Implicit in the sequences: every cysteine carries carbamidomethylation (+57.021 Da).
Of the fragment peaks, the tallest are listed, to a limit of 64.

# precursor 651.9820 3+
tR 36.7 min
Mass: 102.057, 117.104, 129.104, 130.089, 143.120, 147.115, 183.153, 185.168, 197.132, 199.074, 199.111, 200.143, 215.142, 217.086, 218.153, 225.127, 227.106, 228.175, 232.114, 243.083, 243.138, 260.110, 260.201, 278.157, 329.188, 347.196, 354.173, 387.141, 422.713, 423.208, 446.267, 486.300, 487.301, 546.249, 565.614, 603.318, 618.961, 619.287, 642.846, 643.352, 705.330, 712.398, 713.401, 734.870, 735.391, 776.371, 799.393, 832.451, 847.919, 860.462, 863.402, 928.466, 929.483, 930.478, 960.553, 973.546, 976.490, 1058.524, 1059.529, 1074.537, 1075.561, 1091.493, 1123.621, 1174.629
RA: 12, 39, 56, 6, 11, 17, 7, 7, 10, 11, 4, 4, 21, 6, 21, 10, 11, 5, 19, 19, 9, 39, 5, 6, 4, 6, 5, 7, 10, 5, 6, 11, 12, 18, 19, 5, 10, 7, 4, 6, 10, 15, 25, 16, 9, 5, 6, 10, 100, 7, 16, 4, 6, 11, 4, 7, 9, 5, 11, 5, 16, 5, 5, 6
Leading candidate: VCPECGQYKGETVVEAK [0.99]
Modifications: only the fixed ones
Elemental formula: C82H132N22O29S2
Calculated monoisotopic mass: 1952.8972 Da
Share of listed intensity explained: 46%
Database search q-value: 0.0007
From protein: Large ribosomal subunit protein bL32 (rpmF, A0A1D2KPS4)
Organism: Brochothrix thermosphacta
Order not shown by the fragments: C5-Q7, G10-V13
Matched peaks: 102.057 imm. E; 129.104 y1-H2O; 130.089 y1-NH3; 147.115 y1; 200.143 y2-H2O; 218.153 y2; 232.114 a2; 260.110 b2; 329.188 y3-H2O; 347.196 y3; 387.141 int. CPE; 446.267 y4; 565.614 y15+++; 618.961 y16+++; 734.870 y13++; 799.393 y14++; 832.451 y8; 847.919 y15++; 960.553 y9; 1123.621 y10

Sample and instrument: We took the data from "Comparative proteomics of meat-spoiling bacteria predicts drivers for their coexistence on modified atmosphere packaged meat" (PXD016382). Sample details: material: bacterial cells; medium: meat simulation medium; time: exponential growth phase. Protease: trypsin. MS instrument: Q Exactive HF-X | fragmentation: HCD.